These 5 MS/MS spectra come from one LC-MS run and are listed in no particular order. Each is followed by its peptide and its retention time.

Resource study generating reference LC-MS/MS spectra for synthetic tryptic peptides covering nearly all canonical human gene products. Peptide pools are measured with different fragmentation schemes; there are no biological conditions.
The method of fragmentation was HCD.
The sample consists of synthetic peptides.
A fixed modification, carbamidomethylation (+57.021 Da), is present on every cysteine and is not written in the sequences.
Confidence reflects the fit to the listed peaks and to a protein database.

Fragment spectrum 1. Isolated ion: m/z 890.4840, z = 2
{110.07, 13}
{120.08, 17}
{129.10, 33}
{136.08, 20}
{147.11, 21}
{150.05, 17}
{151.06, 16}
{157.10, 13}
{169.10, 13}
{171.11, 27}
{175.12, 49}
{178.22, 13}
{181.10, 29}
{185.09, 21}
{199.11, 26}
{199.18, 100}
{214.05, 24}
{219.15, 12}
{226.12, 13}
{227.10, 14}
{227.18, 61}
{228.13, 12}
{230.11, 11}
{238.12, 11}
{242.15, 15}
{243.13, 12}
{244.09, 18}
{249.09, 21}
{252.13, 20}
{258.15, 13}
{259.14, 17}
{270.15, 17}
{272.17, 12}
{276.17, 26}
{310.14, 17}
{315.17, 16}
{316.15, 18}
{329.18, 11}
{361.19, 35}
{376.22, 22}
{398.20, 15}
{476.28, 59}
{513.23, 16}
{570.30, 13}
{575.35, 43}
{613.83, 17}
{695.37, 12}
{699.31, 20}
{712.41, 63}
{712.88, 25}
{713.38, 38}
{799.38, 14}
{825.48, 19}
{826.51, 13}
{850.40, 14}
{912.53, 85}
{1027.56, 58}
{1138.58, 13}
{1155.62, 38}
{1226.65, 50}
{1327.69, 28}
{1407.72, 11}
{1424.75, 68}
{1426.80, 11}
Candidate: LLEPTAQDSLHVSITR [99%]
Peaks accounted for: 199.18 a2; 912.53 y8; 1424.75 y13; 712.41 y6; 227.18 b2; 476.28 y4; 1027.56 y9; 1226.65 y11; 175.12 y1; 575.35 y5; 1155.62 y10; 713.38 y13++ 13C; 181.10 internal PT-H2O; 1327.69 y12; 171.11 internal PT-CO; 199.11 internal PT; 276.17 y2; 712.88 y13++; 252.13 internal PTA-H2O; 825.48 y7; 316.15 internal DSL; 244.09 internal QD; 270.15 internal PTA; 613.83 y11++; 259.14 y2-NH3; 513.23 internal PTAQD; 398.20 internal PTAQ; 227.10 internal EP; 110.07 immonium H; 1138.58 y10-NH3; 243.13 internal LE; 695.37 y6-NH3; 1407.72 y13-NH3
Elution time: 36.1 minutes

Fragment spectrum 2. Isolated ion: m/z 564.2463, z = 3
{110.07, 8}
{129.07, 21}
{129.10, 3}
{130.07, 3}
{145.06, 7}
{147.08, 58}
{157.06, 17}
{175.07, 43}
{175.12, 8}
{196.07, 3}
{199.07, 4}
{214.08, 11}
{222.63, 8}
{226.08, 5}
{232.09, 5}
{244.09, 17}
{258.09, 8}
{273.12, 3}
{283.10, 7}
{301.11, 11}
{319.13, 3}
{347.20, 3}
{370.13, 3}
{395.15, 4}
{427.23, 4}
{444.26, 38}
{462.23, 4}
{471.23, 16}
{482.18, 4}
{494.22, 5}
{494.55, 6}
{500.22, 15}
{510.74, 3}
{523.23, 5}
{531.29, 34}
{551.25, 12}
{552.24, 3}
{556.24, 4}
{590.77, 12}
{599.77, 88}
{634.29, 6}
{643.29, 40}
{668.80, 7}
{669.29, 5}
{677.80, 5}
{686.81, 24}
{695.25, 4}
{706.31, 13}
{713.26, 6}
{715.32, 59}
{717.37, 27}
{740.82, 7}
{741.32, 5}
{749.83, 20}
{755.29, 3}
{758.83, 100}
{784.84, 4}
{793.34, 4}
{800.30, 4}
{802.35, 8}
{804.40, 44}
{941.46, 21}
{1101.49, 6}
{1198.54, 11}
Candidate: SSSGSSPCHSWSPATR [99%]
Peaks accounted for: 758.83 y14++; 599.77 y10++; 715.32 y13++; 147.08 a2; 804.40 y7; 175.07 b2; 643.29 y11++; 444.26 y4; 531.29 y5; 717.37 y6; 686.81 y12++; 941.46 y8; 749.83 y14-H2O++; 244.09 b3-H2O; 157.06 b2-H2O; 471.23 y8++; 706.31 y13-H2O++; 551.25 y9++; 590.77 y10-H2O++; 214.08 internal SSG-H2O; 1198.54 y10; 301.11 b4-H2O; 110.07 immonium H; 175.12 y1; 802.35 y15++; 222.63 y4++; 258.09 internal PC; 145.06 internal SG; 634.29 y11-H2O++; 1101.49 y9; 232.09 internal SSG; 677.80 y12-H2O++; 482.18 internal SPCH; 462.23 y8-H2O++; 395.15 internal PCH; 793.34 y15-H2O++; 427.23 y4-NH3; 347.20 y3; 755.29 internal PCHSWS; 319.13 b4
Elution time: 19.4 minutes

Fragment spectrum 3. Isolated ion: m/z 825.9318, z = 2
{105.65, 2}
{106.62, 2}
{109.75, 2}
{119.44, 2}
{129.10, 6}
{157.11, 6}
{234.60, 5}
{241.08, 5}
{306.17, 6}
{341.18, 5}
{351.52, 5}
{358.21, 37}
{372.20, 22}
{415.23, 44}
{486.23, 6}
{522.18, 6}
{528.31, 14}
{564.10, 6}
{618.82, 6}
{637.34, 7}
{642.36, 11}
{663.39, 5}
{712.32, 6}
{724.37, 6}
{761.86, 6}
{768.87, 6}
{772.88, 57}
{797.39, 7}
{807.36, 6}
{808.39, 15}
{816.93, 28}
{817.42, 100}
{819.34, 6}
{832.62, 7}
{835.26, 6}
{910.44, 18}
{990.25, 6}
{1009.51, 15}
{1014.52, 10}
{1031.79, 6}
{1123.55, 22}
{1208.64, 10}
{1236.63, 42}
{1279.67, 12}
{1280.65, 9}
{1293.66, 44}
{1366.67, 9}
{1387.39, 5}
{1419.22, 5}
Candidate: RQSPPASGEVNLGPNK [99%]
Peaks accounted for: 817.42 precursor-NH3++; 415.23 y4; 1293.66 b13; 1236.63 b12; 358.21 y3; 816.93 precursor-H2O++; 1123.55 b11; 372.20 b3; 910.44 b9; 1009.51 b10; 528.31 y5; 1279.67 y13; 642.36 y6; 1208.64 a12; 1014.52 y10; 637.34 b6; 129.10 y1-H2O; 618.82 b12++; 724.37 b7
Elution time: 20.9 minutes

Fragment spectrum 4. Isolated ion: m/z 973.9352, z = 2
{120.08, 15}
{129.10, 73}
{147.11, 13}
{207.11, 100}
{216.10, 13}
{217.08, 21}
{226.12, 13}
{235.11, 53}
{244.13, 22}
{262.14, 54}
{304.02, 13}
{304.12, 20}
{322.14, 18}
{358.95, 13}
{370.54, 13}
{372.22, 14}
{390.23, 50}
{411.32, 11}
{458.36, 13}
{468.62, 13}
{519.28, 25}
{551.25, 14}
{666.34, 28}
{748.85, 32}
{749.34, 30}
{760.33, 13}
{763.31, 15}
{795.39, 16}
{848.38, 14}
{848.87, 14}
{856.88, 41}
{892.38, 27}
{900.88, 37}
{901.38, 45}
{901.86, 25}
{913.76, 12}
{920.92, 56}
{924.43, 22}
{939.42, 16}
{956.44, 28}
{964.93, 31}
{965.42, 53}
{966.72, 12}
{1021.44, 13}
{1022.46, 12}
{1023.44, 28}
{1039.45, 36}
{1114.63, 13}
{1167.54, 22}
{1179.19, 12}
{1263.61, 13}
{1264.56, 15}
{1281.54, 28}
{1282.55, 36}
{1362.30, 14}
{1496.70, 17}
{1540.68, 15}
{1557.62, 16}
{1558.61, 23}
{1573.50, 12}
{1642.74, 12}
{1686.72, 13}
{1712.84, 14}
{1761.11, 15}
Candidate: SFSESQNKDEEFEKDK [99%]
Peaks accounted for: 207.11 a2; 129.10 y1-H2O; 262.14 y2; 235.11 b2; 965.42 precursor-NH3++; 390.23 y3; 901.38 b15++ 13C; 856.88 y14++; 900.88 b15++; 1039.45 y8; 1282.55 b11 13C; 748.85 y12++; 964.93 precursor-H2O++; 1023.44 b9; 1281.54 b11; 666.34 y5; 892.38 b15-NH3++; 519.28 y4; 1558.61 b13 13C; 924.43 y7; 1167.54 y9; 244.13 y2-H2O; 217.08 internal SE; 304.12 b3-H2O; 322.14 b3; 1496.70 y12; 1557.62 b13; 795.39 y6; 120.08 immonium F; 1264.56 y10-NH3; 848.38 y14-NH3++; 372.22 y3-H2O; 147.11 y1; 216.10 internal SQ; 1021.44 y8-H2O; 1263.61 y10-H2O
Elution time: 18.4 minutes

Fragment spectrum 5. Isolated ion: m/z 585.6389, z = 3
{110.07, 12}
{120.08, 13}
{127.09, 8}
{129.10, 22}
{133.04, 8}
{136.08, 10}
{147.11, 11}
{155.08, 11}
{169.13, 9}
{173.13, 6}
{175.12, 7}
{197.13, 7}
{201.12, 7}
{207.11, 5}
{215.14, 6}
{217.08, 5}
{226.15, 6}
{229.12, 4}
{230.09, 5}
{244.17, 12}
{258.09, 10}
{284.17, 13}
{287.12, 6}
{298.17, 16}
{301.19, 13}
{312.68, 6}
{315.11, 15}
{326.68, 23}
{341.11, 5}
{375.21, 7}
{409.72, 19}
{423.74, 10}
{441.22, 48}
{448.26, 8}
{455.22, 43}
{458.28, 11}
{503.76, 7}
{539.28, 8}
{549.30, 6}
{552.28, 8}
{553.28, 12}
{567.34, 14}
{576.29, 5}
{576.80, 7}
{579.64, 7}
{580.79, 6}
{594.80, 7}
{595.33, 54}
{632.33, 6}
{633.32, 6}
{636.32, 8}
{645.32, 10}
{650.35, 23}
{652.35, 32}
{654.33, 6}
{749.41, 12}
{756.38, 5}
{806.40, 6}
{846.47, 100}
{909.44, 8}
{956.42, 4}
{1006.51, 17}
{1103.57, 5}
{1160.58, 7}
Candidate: TRSLHGPCPVTTFGPK [99%]
Peaks accounted for: 846.47 y8; 595.33 b5; 455.22 b8++; 652.35 b6; 326.68 b6++; 650.35 y6; 129.10 y1-H2O; 298.17 b5++; 315.11 internal GPC; 567.34 a5; 301.19 y3; 120.08 immonium F; 749.41 b7; 110.07 immonium H; 244.17 y2; 553.28 b10++; 458.28 b4; 155.08 internal GP; 147.11 y1; 645.32 b12-H2O++; 258.09 internal PC; 423.74 y8++; 169.13 internal PV-CO; 133.04 immonium C(cam); 909.44 b8; 127.09 internal GP-CO; 552.28 y10++; 448.26 y4; 579.64 precursor-H2O+++; 503.76 b9++; 594.80 b11-H2O++; 375.21 b7++; 197.13 internal PV; 201.12 internal SL; 1160.58 y11; 633.32 y6-NH3; 549.30 y5; 226.15 y2-H2O; 173.13 internal SL-CO; 654.33 b12++; 580.79 y11++; 756.38 b14++; 230.09 internal PC-CO; 1103.57 y10
Elution time: 25.4 minutes